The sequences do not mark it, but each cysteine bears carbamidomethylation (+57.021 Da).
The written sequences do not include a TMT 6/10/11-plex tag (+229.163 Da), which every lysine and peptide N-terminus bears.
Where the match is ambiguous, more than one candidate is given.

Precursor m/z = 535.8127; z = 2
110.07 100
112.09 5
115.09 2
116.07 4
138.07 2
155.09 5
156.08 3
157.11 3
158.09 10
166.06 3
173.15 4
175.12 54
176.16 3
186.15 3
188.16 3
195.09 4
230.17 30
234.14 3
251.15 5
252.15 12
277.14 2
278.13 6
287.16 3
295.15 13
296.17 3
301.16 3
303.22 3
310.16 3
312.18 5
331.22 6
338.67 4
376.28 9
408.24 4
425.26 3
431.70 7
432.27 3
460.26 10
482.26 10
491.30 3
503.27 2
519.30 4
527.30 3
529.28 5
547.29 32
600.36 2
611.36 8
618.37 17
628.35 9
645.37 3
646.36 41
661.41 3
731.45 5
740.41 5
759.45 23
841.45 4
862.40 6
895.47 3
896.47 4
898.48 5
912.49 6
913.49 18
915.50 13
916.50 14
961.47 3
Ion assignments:
- y1, 175.12
- y2, 312.18
- y3, 425.26
- y5, 611.36
- y6, 740.41
- b1, 331.22
- b2, 460.26
- b3, 547.29
- b4, 646.36
- b5, 759.45
- y1-H2O, 157.11
- y1-NH3, 158.09
- y2-NH3, 295.15
- y3-NH3, 408.24
- b3-H2O, 529.28
- b4-H2O, 628.35
- a1, 303.22
- a2, 432.27
- a3, 519.30
- a4, 618.37
- a5, 731.45
- p-NH3^2+, 527.30
- internal IH, 251.15
- imm(H), 110.07
- imm(R-NH3), 112.09
- whole tag, 230.17
Best match: TESVIHR [high]
Molecular formula: C43[13C]4H80N13[15N]O14
Matched intensity: 68%
Bonds covered: 6 of 6
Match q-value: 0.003
Taxon: Mus musculus
Measured neutral mass: 1069.611 Da
Stretches of unproven order: none

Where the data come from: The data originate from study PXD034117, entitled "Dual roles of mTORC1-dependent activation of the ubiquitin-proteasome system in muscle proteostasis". Sample origin: Mus musculus. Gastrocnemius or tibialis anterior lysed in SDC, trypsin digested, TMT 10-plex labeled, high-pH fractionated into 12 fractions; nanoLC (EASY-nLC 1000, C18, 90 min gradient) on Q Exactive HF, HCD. Recorded for this sample: material: skeletal muscle. enzyme=trypsin. The measurements were made on Q Exactive HF.